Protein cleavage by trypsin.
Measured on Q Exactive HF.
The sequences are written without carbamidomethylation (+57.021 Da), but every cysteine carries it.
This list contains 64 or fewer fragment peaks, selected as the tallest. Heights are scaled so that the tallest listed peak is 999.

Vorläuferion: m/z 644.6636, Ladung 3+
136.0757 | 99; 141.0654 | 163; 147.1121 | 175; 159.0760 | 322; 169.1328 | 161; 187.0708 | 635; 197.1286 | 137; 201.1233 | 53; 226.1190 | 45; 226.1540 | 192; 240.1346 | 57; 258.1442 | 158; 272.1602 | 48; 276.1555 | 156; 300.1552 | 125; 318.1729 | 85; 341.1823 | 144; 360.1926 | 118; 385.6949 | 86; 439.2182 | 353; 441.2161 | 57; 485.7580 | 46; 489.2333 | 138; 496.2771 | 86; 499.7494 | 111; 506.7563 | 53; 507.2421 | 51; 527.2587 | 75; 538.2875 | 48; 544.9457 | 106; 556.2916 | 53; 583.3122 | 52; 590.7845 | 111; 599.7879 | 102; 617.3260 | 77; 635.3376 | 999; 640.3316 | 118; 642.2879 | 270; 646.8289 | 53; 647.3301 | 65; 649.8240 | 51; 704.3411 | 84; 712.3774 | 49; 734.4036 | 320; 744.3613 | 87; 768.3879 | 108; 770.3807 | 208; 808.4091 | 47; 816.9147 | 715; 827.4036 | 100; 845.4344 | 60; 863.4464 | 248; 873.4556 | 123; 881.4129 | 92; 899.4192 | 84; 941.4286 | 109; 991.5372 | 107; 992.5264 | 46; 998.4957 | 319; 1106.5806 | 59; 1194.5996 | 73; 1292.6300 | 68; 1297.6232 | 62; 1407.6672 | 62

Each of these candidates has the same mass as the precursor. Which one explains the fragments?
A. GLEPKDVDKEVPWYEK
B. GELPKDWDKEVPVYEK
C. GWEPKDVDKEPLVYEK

Result: B, GELPKDWDKEVPVYEK. Matched b and y ions by option: 12 for A, 24 for B and 4 for C.

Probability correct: 0.99
Fragment matches: 136.08 -> immonium Y, 147.11 -> y1+, 159.08 -> a2+, 169.13 -> internal VP-CO, 187.07 -> b2+, 197.13 -> internal VP, 226.15 -> internal PK, 258.14 -> y2-H2O+, 272.16 -> a3+, 276.16 -> y2+, 300.16 -> b3+, 318.17 -> y5++, 341.18 -> internal PKD, 360.19 -> internal PVY, 439.22 -> y3+, 489.23 -> internal PVYE, 496.28 -> y8++, 527.26 -> internal PKDW, 538.29 -> y4+, 544.95 -> y13+++, 590.78 -> b10-H2O++, 599.79 -> b10++, 617.33 -> y5-H2O+, 635.34 -> y5+, 640.33 -> b6+, 642.29 -> internal PKDWD, 646.83 -> y10++, 647.33 -> y10++ iso1, 704.34 -> y11++, 734.40 -> y6+, 768.39 -> y12++, 770.38 -> internal PKDWDK, 816.91 -> y13++, 845.43 -> y7-H2O+, 863.45 -> y7+, 873.46 -> y14++, 941.43 -> b8+, 991.54 -> y8+, 1106.58 -> y9+, 1292.63 -> y10+, 1297.62 -> b11+, 1407.67 -> y11+